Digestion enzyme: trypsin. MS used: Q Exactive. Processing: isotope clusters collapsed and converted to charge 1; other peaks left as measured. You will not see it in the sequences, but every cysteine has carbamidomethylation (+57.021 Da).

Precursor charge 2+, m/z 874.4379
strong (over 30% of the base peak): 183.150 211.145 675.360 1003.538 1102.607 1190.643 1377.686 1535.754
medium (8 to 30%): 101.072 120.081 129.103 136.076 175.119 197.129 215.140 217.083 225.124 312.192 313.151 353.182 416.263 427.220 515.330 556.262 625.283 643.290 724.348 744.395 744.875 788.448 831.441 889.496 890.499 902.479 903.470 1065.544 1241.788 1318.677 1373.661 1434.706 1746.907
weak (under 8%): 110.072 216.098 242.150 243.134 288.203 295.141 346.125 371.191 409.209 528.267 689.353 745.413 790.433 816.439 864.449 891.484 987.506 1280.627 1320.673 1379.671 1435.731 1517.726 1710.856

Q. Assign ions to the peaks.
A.
immonium Q 101.072
immonium Y 136.076
y1 175.119
a2 215.140
b2-H2O 225.124
b2 243.134
internal QPS-H2O 295.141
internal QPS 313.151
b3-H2O 353.182
b3 371.191
y12 2+ 689.353
y7 831.441
y8 902.479
y9 1065.544
y11 1280.627
y12 1377.686

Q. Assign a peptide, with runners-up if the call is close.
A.
1) EIQPSQYASPMEIVR, probability 99%

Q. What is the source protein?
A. Signal recognition particle subunit SRP68 (Tb04.29M18.150, D6XFC1), residues 380 to 394.

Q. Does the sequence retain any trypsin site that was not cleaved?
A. It has none.

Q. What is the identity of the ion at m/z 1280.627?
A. The ion at m/z 1280.627 is y11, corresponding to the last 11 residues (SQYASPMEIVR), charge 1+.

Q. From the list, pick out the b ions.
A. b2 and b3.